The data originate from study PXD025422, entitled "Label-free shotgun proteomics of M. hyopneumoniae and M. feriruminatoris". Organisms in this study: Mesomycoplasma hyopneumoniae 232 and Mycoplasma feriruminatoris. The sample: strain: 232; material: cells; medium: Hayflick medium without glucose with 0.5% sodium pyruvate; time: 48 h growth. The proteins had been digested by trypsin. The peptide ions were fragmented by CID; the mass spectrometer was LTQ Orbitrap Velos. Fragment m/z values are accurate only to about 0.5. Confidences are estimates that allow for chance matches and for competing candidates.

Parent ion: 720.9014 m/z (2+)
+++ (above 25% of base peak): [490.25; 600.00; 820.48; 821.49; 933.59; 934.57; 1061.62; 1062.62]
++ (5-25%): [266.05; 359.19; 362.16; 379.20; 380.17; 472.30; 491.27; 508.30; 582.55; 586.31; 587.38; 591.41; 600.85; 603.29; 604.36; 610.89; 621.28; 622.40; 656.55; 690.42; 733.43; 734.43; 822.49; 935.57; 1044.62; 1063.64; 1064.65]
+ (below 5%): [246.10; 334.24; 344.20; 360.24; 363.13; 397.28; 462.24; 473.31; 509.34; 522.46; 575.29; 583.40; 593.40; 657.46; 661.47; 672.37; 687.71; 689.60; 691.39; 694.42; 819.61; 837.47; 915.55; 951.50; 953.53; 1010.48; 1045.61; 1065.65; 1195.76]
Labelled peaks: y2 +AR 246.10; y3 +L 359.19; y4 +I 472.30; y5 +N 586.31; y6 +F 733.43; y7 +S 820.48; y8 +L 933.59; y9 +Q 1061.62; y10(2+) +H 600.00; y11(2+) +I 656.55; b3 +EIH 380.17; b4 +Q 508.30; b5 +L 621.28; b10 1195.76; y8-H2O 915.55; y9-NH3 1044.62; b3-H2O 362.16; b4-H2O 490.25; b5-H2O 603.29; b6-H2O 690.42; b7-H2O 837.47; b8-H2O 951.50; a5 593.40; b4 isotope 509.34; y5 isotope 587.38; b5 isotope 622.40; y6 isotope 734.43; y7 isotope 821.49; y8 isotope 934.57; y9-NH3 isotope 1045.61; y9 isotope 1062.62
Peptide: EIHQLSFNILAR
Est. probability: 0.99
Other possibilities: none
Modified residues: none; Monoisotopic mass: 1439.7885 Da; Precursor mass error: -0.2 ppm; From protein: Protein p97 cilium adhesin (P97, Q601L9); Protein positions: 671-682; Stretches of unproven order: A11-R12